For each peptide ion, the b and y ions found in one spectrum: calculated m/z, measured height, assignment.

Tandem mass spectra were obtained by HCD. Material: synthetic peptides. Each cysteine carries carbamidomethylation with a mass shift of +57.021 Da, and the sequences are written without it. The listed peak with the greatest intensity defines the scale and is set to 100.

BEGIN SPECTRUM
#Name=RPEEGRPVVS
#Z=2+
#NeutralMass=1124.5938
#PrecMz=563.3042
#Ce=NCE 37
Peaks
#1 106.050 / 4 <y_1>
#2 205.118 / 14 <y_2>
#3 254.161 / 20 <b_2>
#4 363.188 / 38 <b_6++>
#5 383.204 / 19 <b_3>
#6 401.239 / 10 <y_4>
#7 461.249 / 20 <b_8++>
#8 485.254 / 22 <y_9++>
#9 510.783 / 37 <b_9++>
#10 512.246 / 23 <b_4>
#11 569.268 / 17 <b_5>
#12 614.362 / 28 <y_6>
#13 725.369 / 9 <b_6>
#14 743.405 / 31 <y_7>
#15 872.447 / 25 <y_8>
#16 969.500 / 100 <y_9>
END SPECTRUM

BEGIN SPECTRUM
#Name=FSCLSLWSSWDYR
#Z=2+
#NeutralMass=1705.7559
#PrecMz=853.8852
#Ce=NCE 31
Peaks
#1 175.119 / 8 <y_1>
#2 235.108 / 8 <b_2>
#3 338.182 / 59 <y_2>
#4 395.138 / 24 <b_3>
#5 453.209 / 8 <y_3>
#6 508.222 / 5 <b_4>
#7 595.254 / 5 <b_5>
#8 639.289 / 8 <y_4>
#9 708.339 / 3 <b_6>
#10 726.321 / 23 <y_5>
#11 813.353 / 74 <y_6>
#12 894.418 / 4 <b_7>
#13 981.450 / 4 <b_8>
#14 999.432 / 100 <y_7>
#15 1112.516 / 41 <y_8>
#16 1199.548 / 82 <y_9>
#17 1312.632 / 24 <y_10>
#18 1472.663 / 6 <y_11>
#19 1559.695 / 3 <y_12>
END SPECTRUM

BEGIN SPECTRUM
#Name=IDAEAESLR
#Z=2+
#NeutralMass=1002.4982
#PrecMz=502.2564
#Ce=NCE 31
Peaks
#1 175.119 / 18 <y_1>
#2 229.118 / 69 <b_2>
#3 288.161 / 6 <y_5++>
#4 288.203 / 4 <y_2>
#5 300.155 / 17 <b_3>
#6 375.235 / 16 <y_3>
#7 388.201 / 1 <y_7++>
#8 429.198 / 3 <b_4>
#9 504.278 / 24 <y_4>
#10 575.315 / 70 <y_5>
#11 704.357 / 37 <y_6>
#12 775.394 / 100 <y_7>
#13 890.421 / 91 <y_8>
END SPECTRUM

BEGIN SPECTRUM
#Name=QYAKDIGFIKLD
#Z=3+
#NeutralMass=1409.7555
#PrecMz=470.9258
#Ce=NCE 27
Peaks
#1 134.045 / 19 <y_1>
#2 244.658 / 8 <y_4++>
#3 247.129 / 17 <y_2>
#4 292.129 / 6 <b_2>
#5 318.192 / 39 <y_5++>
#6 346.703 / 6 <y_6++>
#7 375.224 / 72 <y_3>
#8 403.245 / 6 <y_7++>
#9 488.308 / 100 <y_4>
#10 524.805 / 17 <y_9++>
#11 560.324 / 44 <y_10++>
#12 606.288 / 11 <b_5>
#13 635.376 / 47 <y_5>
#14 641.856 / 17 <y_11++>
#15 692.398 / 94 <y_6>
#16 805.482 / 8 <y_7>
#17 920.509 / 8 <y_8>
END SPECTRUM

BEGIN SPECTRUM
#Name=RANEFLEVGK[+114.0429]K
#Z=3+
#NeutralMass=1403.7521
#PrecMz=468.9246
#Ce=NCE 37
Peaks
#1 147.113 / 5 <y_1>
#2 228.146 / 1 <b_2>
#3 236.119 / 1 <b_4++>
#4 342.188 / 11 <b_3>
#5 389.251 / 22 <y_2>
#6 446.272 / 31 <y_3>
#7 471.231 / 100 <b_4>
#8 545.341 / 24 <y_4>
#9 618.299 / 63 <b_5>
#10 674.383 / 16 <y_5>
#11 731.383 / 18 <b_6>
#12 787.467 / 5 <y_6>
#13 860.426 / 19 <b_7>
#14 1016.516 / 2 <b_9>
END SPECTRUM

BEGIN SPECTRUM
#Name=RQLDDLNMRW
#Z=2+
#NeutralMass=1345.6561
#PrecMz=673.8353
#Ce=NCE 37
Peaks
#1 205.097 / 28 <y_1>
#2 285.167 / 8 <b_2>
#3 361.198 / 7 <y_2>
#4 371.198 / 7 <b_6++>
#5 398.251 / 11 <b_3>
#6 492.239 / 6 <y_3>
#7 513.278 / 47 <b_4>
#8 571.790 / 22 <b_9++>
#9 606.282 / 6 <y_4>
#10 628.305 / 100 <b_5>
#11 719.366 / 69 <y_5>
#12 741.389 / 33 <b_6>
#13 834.393 / 35 <y_6>
#14 855.432 / 57 <b_7>
#15 949.420 / 18 <y_7>
#16 986.472 / 19 <b_8>
#17 1062.504 / 18 <y_8>
#18 1190.562 / 13 <y_9>
END SPECTRUM

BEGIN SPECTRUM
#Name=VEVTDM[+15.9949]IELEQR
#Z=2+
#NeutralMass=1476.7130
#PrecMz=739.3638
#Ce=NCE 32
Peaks
#1 175.119 / 9 <y_1>
#2 229.118 / 100 <b_2>
#3 303.178 / 22 <y_2>
#4 328.187 / 10 <b_3>
#5 429.234 / 4 <b_4>
#6 432.220 / 15 <y_3>
#7 467.737 / 3 <y_7++>
#8 525.250 / 1 <y_8++>
#9 544.261 / 2 <b_5>
#10 545.304 / 24 <y_4>
#11 575.774 / 4 <y_9++>
#12 625.308 / 3 <y_10++>
#13 674.347 / 40 <y_5>
#14 689.830 / 1 <y_11++>
#15 691.297 / 3 <b_6>
#16 787.431 / 23 <y_6>
#17 804.381 / 1 <b_7>
#18 934.466 / 15 <y_7>
#19 1049.493 / 22 <y_8>
#20 1150.541 / 36 <y_9>
#21 1249.609 / 17 <y_10>
#22 1378.652 / 2 <y_11>
END SPECTRUM

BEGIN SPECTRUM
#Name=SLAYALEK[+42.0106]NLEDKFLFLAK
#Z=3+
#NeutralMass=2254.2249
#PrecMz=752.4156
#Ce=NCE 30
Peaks
#1 147.113 / 10 <y_1>
#2 201.123 / 100 <b_2>
#3 218.150 / 21 <y_2>
#4 272.160 / 59 <b_3>
#5 331.234 / 14 <y_3>
#6 435.224 / 5 <b_4>
#7 478.302 / 12 <y_4>
#8 506.261 / 5 <b_5>
#9 591.386 / 6 <y_5>
#10 612.355 / 2 <y_10++>
#11 619.345 / 1 <b_6>
#12 669.377 / 5 <y_11++>
#13 738.455 / 6 <y_6>
#14 754.430 / 22 <y_12++>
#15 818.951 / 34 <y_13++>
#16 866.550 / 8 <y_7>
#17 875.493 / 57 <y_14++>
#18 911.011 / 76 <y_15++>
#19 981.577 / 6 <y_8>
#20 992.543 / 48 <y_16++>
#21 1019.548 / 3 <b_17++>
#22 1028.062 / 67 <y_17++>
#23 1110.619 / 10 <y_9>
#24 1223.703 / 6 <y_10>
#25 1337.746 / 10 <y_11>
#26 1507.852 / 4 <y_12>
#27 1636.895 / 3 <y_13>
END SPECTRUM

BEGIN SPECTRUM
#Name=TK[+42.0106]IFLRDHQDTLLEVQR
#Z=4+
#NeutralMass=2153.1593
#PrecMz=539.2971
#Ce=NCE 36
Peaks
#1 175.119 / 22 <y_1>
#2 272.160 / 39 <b_2>
#3 303.178 / 17 <y_2>
#4 322.690 / 2 <y_5++>
#5 323.202 / 1 <b_5++>
#6 385.245 / 11 <b_3>
#7 402.246 / 58 <y_3>
#8 432.895 / 21 <b_10+++>
#9 466.577 / 2 <b_11+++>
#10 527.296 / 8 <b_8++>
#11 531.289 / 100 <y_4>
#12 591.325 / 18 <b_9++>
#13 644.373 / 70 <y_5>
#14 648.838 / 63 <b_10++>
#15 677.341 / 18 <y_11++>
#16 699.362 / 32 <b_11++>
#17 755.904 / 10 <b_12++>
#18 757.457 / 12 <y_6>
#19 801.498 / 2 <b_6>
#20 812.446 / 4 <b_13++>
#21 858.504 / 7 <y_7>
#22 885.468 / 4 <y_14++>
#23 916.525 / 8 <b_7>
#24 973.531 / 2 <y_8>
#25 1053.584 / 13 <b_8>
END SPECTRUM